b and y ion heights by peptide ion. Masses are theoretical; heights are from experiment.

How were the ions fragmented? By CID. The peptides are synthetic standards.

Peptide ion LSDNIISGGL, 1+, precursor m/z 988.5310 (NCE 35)
BEGIN PEAKS
mz:316.1503 int:1 b3
mz:333.1768 int:1 y4
mz:430.1932 int:23 b4
mz:446.2609 int:26 y5
mz:543.2773 int:78 b5
mz:559.3450 int:11 y6
mz:656.3614 int:100 b6
mz:673.3879 int:4 y7
mz:743.3934 int:37 b7
mz:788.4149 int:5 y8
mz:800.4149 int:49 b8
mz:857.4363 int:69 b9
mz:875.4469 int:6 y9
END PEAKS

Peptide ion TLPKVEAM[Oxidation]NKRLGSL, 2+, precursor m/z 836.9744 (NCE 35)
BEGIN PEAKS
mz:276.1554 int:1 y3
mz:312.1918 int:1 b3
mz:370.2211 int:1 b7^2
mz:389.2395 int:1 y4
mz:394.2429 int:1 y7^2
mz:440.2867 int:1 b4
mz:503.2791 int:1 y9^2
mz:539.3552 int:4 b5
mz:545.3406 int:6 y5
mz:567.8004 int:1 y10^2
mz:617.3347 int:3 y11^2
mz:642.8583 int:4 b11^2
mz:668.3978 int:3 b6
mz:673.4355 int:5 y6
mz:681.3821 int:2 y12^2
mz:699.4003 int:4 b12^2
mz:727.9110 int:3 b13^2
mz:729.9085 int:100 y13^2
mz:739.4349 int:3 b7
mz:771.4271 int:8 b14^2
mz:786.4505 int:2 y14^2
mz:787.4785 int:5 y7
mz:886.4703 int:1 b8
mz:934.5139 int:2 y8
mz:1000.5132 int:1 b9
mz:1005.5510 int:7 y9
mz:1128.6082 int:3 b10
mz:1134.5936 int:9 y10
mz:1233.6620 int:6 y11
mz:1284.7092 int:1 b11
mz:1361.7570 int:1 y12
mz:1397.7933 int:1 b12
mz:1458.8097 int:3 y13
END PEAKS

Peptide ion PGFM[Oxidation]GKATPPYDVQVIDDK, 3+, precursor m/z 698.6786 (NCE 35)
BEGIN PEAKS
mz:262.1397 int:12 y2
mz:295.1632 int:1 y5^2
mz:302.1499 int:3 b3
mz:317.6545 int:1 b6^2
mz:353.1731 int:1 b7^2
mz:359.1925 int:3 y6^2
mz:377.1667 int:7 y3
mz:403.6969 int:3 b8^2
mz:408.7267 int:1 y7^2
mz:449.1853 int:6 b4
mz:452.2233 int:3 b9^2
mz:466.2402 int:1 y8^2
mz:490.2508 int:6 y4
mz:500.7497 int:3 b10^2
mz:506.2068 int:2 b5
mz:582.2813 int:8 b11^2
mz:589.3192 int:11 y5
mz:596.2982 int:5 y10^2
mz:634.3018 int:11 b6
mz:639.7948 int:13 b12^2
mz:644.8246 int:100 y11^2
mz:689.3290 int:19 b13^2
mz:705.3389 int:1 b7
mz:717.3777 int:7 y6
mz:753.3583 int:5 b14^2
mz:794.9145 int:3 y14^2
mz:802.8925 int:6 b15^2
mz:806.3865 int:47 b8
mz:816.4462 int:14 y7
mz:823.4252 int:2 y15^2
mz:859.4346 int:4 b16^2
mz:896.9429 int:5 y16^2
mz:916.9480 int:33 b17^2
mz:931.4731 int:15 y8
mz:970.4771 int:9 y17^2
mz:974.4615 int:9 b18^2
mz:998.9879 int:9 y18^2
mz:1094.5364 int:8 y9
mz:1163.5554 int:2 b11
mz:1191.5892 int:20 y10
mz:1278.5823 int:2 b12
mz:1288.6420 int:8 y11
mz:1377.6508 int:1 b13
mz:1389.6897 int:1 y12
mz:1460.7268 int:1 y13
END PEAKS

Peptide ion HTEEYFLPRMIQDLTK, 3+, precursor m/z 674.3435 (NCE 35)
BEGIN PEAKS
mz:239.1139 int:8 b2
mz:248.1605 int:6 y2
mz:249.1032 int:1 b4^2
mz:330.6348 int:1 b5^2
mz:359.2107 int:1 y6^2
mz:361.2445 int:23 y3
mz:368.1565 int:1 b3
mz:404.1690 int:4 b6^2
mz:476.2715 int:3 y4
mz:497.1991 int:5 b4
mz:509.2375 int:2 b8^2
mz:551.3079 int:5 y9^2
mz:587.2880 int:6 b9^2
mz:604.3301 int:4 y5
mz:607.8499 int:8 y10^2
mz:660.2624 int:6 b5
mz:681.3841 int:2 y11^2
mz:709.3503 int:4 b11^2
mz:717.4141 int:3 y6
mz:762.9158 int:28 y12^2
mz:773.3796 int:6 b12^2
mz:807.3308 int:4 b6
mz:827.4371 int:22 y13^2
mz:830.8931 int:45 b13^2
mz:848.4546 int:4 y7
mz:887.4351 int:18 b14^2
mz:891.9584 int:85 y14^2
mz:920.4149 int:17 b7
mz:937.9589 int:27 b15^2
mz:942.4822 int:100 y15^2
mz:1004.5557 int:1 y8
mz:1017.4677 int:1 b8
mz:1101.6085 int:4 y9
mz:1173.5687 int:1 b9
mz:1214.6925 int:1 y10
mz:1361.7610 int:1 y11
mz:1417.6932 int:1 b11
mz:1524.8243 int:2 y12
END PEAKS

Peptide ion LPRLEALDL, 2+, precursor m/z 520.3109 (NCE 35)
BEGIN PEAKS
mz:211.1441 int:1 b2
mz:240.6683 int:1 b4^2
mz:247.1288 int:23 y2
mz:305.1896 int:1 b5^2
mz:340.7081 int:2 b6^2
mz:360.2129 int:3 y3
mz:367.2452 int:2 b3
mz:397.2502 int:4 b7^2
mz:431.2500 int:3 y4
mz:454.7636 int:100 b8^2
mz:463.7689 int:5 y8^2
mz:480.3293 int:1 b4
mz:560.2926 int:1 y5
mz:609.3719 int:9 b5
mz:673.3767 int:1 y6
mz:680.4090 int:13 b6
mz:793.4930 int:49 b7
mz:829.4778 int:1 y7
mz:908.5200 int:18 b8
mz:926.5306 int:2 y8
END PEAKS

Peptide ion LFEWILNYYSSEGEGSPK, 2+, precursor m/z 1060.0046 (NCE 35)
BEGIN PEAKS
mz:331.1976 int:8 y3
mz:388.2191 int:9 y4
mz:390.2024 int:5 b3
mz:439.1985 int:1 y9^2
mz:517.2617 int:3 y5
mz:574.2831 int:21 y6
mz:576.2817 int:17 b4
mz:602.2618 int:1 y11^2
mz:689.3657 int:35 b5
mz:703.3257 int:16 y7
mz:715.8253 int:1 y13^2
mz:772.3674 int:7 y14^2
mz:790.3577 int:45 y8
mz:802.4498 int:37 b6
mz:865.4070 int:12 y15^2
mz:877.3898 int:93 y9
mz:916.4927 int:25 b7
mz:929.9283 int:8 y16^2
mz:1003.4625 int:2 y17^2
mz:1040.4531 int:100 y10
mz:1079.5560 int:21 b8
mz:1203.5165 int:56 y11
mz:1242.6194 int:27 b9
mz:1317.5593 int:88 y12
mz:1329.6514 int:11 b10
mz:1416.6835 int:4 b11
mz:1430.6434 int:69 y13
mz:1543.7275 int:20 y14
mz:1545.7261 int:13 b12
mz:1602.7474 int:3 b13
mz:1729.8068 int:6 y15
mz:1731.7900 int:9 b14
mz:1788.8115 int:9 b15
mz:1858.8494 int:9 y16
mz:1875.8436 int:12 b16
mz:1972.8964 int:1 b17
END PEAKS

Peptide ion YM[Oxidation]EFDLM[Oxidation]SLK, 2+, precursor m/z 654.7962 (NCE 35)
BEGIN PEAKS
mz:260.1969 int:1 y2
mz:304.1778 int:1 y5^2
mz:311.1060 int:20 b2
mz:347.2289 int:6 y3
mz:435.2255 int:1 y7^2
mz:440.1486 int:13 b3
mz:494.2643 int:7 y4
mz:499.7468 int:1 y8^2
mz:573.2645 int:15 y9^2
mz:587.2170 int:7 b4
mz:607.3484 int:12 y5
mz:702.2440 int:7 b5
mz:722.3753 int:19 y6
mz:815.3280 int:3 b6
mz:869.4437 int:31 y7
mz:962.3634 int:4 b7
mz:998.4863 int:100 y8
mz:1049.3955 int:1 b8
mz:1145.5217 int:3 y9
mz:1162.4795 int:5 b9
END PEAKS

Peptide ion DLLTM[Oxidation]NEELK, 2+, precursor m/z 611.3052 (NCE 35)
BEGIN PEAKS
mz:229.1183 int:21 b2
mz:260.1969 int:6 y2
mz:342.2024 int:15 b3
mz:389.2395 int:5 y3
mz:390.1838 int:1 y6^2
mz:440.7077 int:8 y7^2
mz:443.2500 int:8 b4
mz:497.2497 int:100 y8^2
mz:518.2820 int:4 y4
mz:553.7917 int:3 y9^2
mz:590.2854 int:5 b5
mz:632.3250 int:13 y5
mz:704.3284 int:2 b6
mz:779.3604 int:24 y6
mz:833.3710 int:4 b7
mz:880.4081 int:92 y7
mz:962.4135 int:6 b8
mz:993.4921 int:23 y8
mz:1075.4976 int:11 b9
mz:1106.5762 int:1 y9
END PEAKS

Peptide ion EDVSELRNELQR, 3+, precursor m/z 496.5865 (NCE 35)
BEGIN PEAKS
mz:175.1190 int:5 y1
mz:208.6344 int:2 y3^2
mz:245.0768 int:3 b2
mz:273.1557 int:2 y4^2
mz:303.1775 int:21 y2
mz:330.1772 int:7 y5^2
mz:344.1452 int:1 b3
mz:408.2278 int:46 y6^2
mz:415.2061 int:14 b7^2
mz:416.2616 int:38 y3
mz:431.1772 int:2 b4
mz:464.7698 int:88 y7^2
mz:529.2911 int:30 y8^2
mz:536.7489 int:1 b9^2
mz:545.3042 int:5 y4
mz:560.2198 int:2 b5
mz:572.8071 int:100 y9^2
mz:593.2910 int:2 b10^2
mz:622.3413 int:16 y10^2
mz:657.3203 int:2 b11^2
mz:659.3471 int:21 y5
mz:673.3039 int:2 b6
mz:679.8548 int:4 y11^2
mz:815.4482 int:1 y6
mz:829.4050 int:1 b7
mz:1072.4906 int:1 b9
mz:1144.6069 int:1 y9
END PEAKS

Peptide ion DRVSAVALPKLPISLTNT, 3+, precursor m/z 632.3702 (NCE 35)
BEGIN PEAKS
mz:234.1084 int:4 y2
mz:265.1401 int:1 b5^2
mz:272.1353 int:1 b2
mz:314.6743 int:1 b6^2
mz:335.1561 int:6 y3
mz:350.1928 int:5 b7^2
mz:371.2037 int:1 b3
mz:406.7349 int:10 b8^2
mz:448.2402 int:2 y4
mz:455.2613 int:1 b9^2
mz:458.2358 int:1 b4
mz:493.7977 int:1 y9^2
mz:519.3087 int:5 b10^2
mz:529.2729 int:3 b5
mz:535.2722 int:6 y5
mz:542.3240 int:10 y10^2
mz:575.8508 int:46 b11^2
mz:598.8661 int:1 y11^2
mz:624.3771 int:1 b12^2
mz:628.3413 int:1 b6
mz:634.3846 int:1 y12^2
mz:648.3563 int:1 y6
mz:680.9192 int:32 b13^2
mz:699.3784 int:30 b7
mz:719.4374 int:1 y14^2
mz:724.4352 int:18 b14^2
mz:745.4091 int:30 y7
mz:762.9534 int:1 y15^2
mz:780.9772 int:68 b15^2
mz:812.4625 int:100 b8
mz:812.4876 int:100 y16^2
mz:831.5011 int:95 b16^2
mz:858.4931 int:2 y8
mz:888.5225 int:17 b17^2
mz:909.5153 int:2 b9
mz:986.5881 int:1 y9
mz:1037.6102 int:2 b10
mz:1083.6409 int:6 y10
mz:1150.6942 int:1 b11
mz:1196.7249 int:1 y11
mz:1267.7620 int:1 y12
mz:1366.8304 int:1 y13
END PEAKS

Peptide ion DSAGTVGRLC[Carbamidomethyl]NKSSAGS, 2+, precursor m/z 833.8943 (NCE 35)
BEGIN PEAKS
mz:234.1084 int:1 y3
mz:274.1034 int:1 b3
mz:321.1405 int:1 y4
mz:331.1248 int:1 b4
mz:405.6742 int:1 y8^2
mz:408.1725 int:3 y5
mz:429.2274 int:1 b9^2
mz:432.1725 int:2 b5
mz:462.2162 int:1 y9^2
mz:509.2427 int:1 b10^2
mz:531.2409 int:2 b6
mz:536.2675 int:7 y6
mz:540.2667 int:1 y10^2
mz:566.2642 int:1 b11^2
mz:568.7775 int:2 y11^2
mz:588.2624 int:1 b7
mz:618.3117 int:3 y12^2
mz:630.3117 int:4 b12^2
mz:650.3104 int:8 y7
mz:668.8355 int:4 y13^2
mz:673.8277 int:32 b13^2
mz:697.3463 int:10 y14^2
mz:717.3437 int:6 b14^2
mz:732.8648 int:13 y15^2
mz:744.3635 int:21 b8
mz:752.8622 int:11 b15^2
mz:776.3808 int:100 y16^2
mz:781.3730 int:9 b16^2
mz:810.3411 int:9 y8
mz:857.4476 int:15 b9
mz:923.4251 int:3 y9
mz:1017.4782 int:20 b10
mz:1079.5262 int:3 y10
mz:1131.5211 int:21 b11
mz:1136.5477 int:19 y11
mz:1235.6161 int:6 y12
mz:1259.6161 int:22 b12
mz:1336.6638 int:1 y13
mz:1346.6481 int:2 b13
mz:1393.6852 int:2 y14
mz:1433.6802 int:1 b14
mz:1464.7224 int:1 y15
mz:1504.7173 int:1 b15
END PEAKS

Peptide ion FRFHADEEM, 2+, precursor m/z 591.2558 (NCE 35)
BEGIN PEAKS
mz:279.1009 int:2 y2
mz:294.6557 int:1 b4^2
mz:304.1768 int:4 b2
mz:330.1743 int:1 b5^2
mz:366.1369 int:1 y6^2
mz:387.6877 int:24 b6^2
mz:408.1435 int:1 y3
mz:439.6711 int:1 y7^2
mz:451.2452 int:2 b3
mz:452.2090 int:18 b7^2
mz:516.7303 int:100 b8^2
mz:523.1705 int:2 y4
mz:594.2076 int:1 y5
mz:659.3412 int:14 b5
mz:731.2665 int:2 y6
mz:774.3682 int:13 b6
mz:878.3349 int:4 y7
mz:903.4108 int:11 b7
mz:1032.4534 int:5 b8
mz:1034.4360 int:1 y8
END PEAKS

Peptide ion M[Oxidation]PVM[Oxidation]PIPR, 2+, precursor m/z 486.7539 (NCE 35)
BEGIN PEAKS
mz:175.1190 int:20 y1
mz:245.0954 int:26 b2
mz:272.1717 int:49 y2
mz:315.1756 int:8 y5^2
mz:344.1638 int:36 b3
mz:364.7098 int:31 y6^2
mz:413.2362 int:33 y7^2
mz:482.3085 int:77 y4
mz:491.1992 int:1 b4
mz:588.2520 int:2 b5
mz:629.3439 int:100 y5
mz:701.3361 int:15 b6
mz:728.4124 int:41 y6
mz:798.3889 int:8 b7
mz:825.4651 int:29 y7
END PEAKS

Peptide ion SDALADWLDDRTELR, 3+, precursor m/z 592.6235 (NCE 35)
BEGIN PEAKS
mz:175.1190 int:1 y1
mz:203.0663 int:4 b2
mz:209.1264 int:1 y3^2
mz:274.1034 int:9 b3
mz:288.2030 int:1 y2
mz:337.7008 int:1 y5^2
mz:387.1874 int:6 b4
mz:395.2143 int:2 y6^2
mz:417.2456 int:1 y3
mz:452.7278 int:4 y7^2
mz:458.2245 int:5 b5
mz:509.2698 int:2 y8^2
mz:518.2933 int:1 y4
mz:573.2515 int:1 b6
mz:602.3094 int:5 y9^2
mz:659.8229 int:18 y10^2
mz:674.3944 int:1 y5
mz:680.3124 int:1 b12^2
mz:695.3415 int:100 y11^2
mz:751.8835 int:33 y12^2
mz:759.3308 int:1 b7
mz:787.4021 int:57 y13^2
mz:801.3757 int:1 b14^2
mz:844.9156 int:3 y14^2
mz:872.4149 int:1 b8
mz:904.4483 int:1 y7
mz:987.4418 int:1 b9
mz:1102.4688 int:1 b10
END PEAKS